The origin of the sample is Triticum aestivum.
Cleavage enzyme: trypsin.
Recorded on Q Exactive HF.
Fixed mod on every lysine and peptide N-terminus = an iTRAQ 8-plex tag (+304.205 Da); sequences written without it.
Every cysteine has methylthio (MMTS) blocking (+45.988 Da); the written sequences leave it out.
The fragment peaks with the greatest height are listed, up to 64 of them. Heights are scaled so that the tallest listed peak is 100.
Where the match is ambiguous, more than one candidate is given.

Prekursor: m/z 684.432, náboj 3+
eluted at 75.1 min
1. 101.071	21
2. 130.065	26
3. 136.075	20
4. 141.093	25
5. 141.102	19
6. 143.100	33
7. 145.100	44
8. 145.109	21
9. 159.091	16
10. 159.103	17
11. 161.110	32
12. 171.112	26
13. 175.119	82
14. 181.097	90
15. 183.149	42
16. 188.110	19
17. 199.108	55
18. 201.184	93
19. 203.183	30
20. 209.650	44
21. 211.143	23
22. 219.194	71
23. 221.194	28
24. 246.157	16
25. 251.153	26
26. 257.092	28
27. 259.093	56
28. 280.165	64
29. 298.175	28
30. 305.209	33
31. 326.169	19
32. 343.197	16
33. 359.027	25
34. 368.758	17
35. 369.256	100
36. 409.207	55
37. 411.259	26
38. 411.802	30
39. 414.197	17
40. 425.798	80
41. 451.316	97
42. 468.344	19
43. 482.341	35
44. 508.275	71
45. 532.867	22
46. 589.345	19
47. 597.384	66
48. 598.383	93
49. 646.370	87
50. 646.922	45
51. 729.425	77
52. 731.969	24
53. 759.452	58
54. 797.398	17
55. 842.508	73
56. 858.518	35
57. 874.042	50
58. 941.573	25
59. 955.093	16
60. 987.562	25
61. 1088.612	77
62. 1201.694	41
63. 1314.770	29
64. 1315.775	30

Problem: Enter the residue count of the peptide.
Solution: Its length is 13 residues.

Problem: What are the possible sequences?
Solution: KLLTEVLGAVMLR
Confidence: 99%

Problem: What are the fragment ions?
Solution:
b1++	369.256
y6	646.370
y1	175.119
b2++	425.798
y10	1088.612
b5++	597.384
y7	759.452
b11-NH3++	874.042
b6++	646.922
y11	1201.694
b3++	482.341
y8	858.518
tag ion	305.209
y12 isotope	1315.775
y12	1314.770
y9	987.562
b8++	731.969
b4++	532.867
y5	589.345

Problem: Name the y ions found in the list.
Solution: y1, y5, y6, y7, y8, y9, y10, y11 and y12.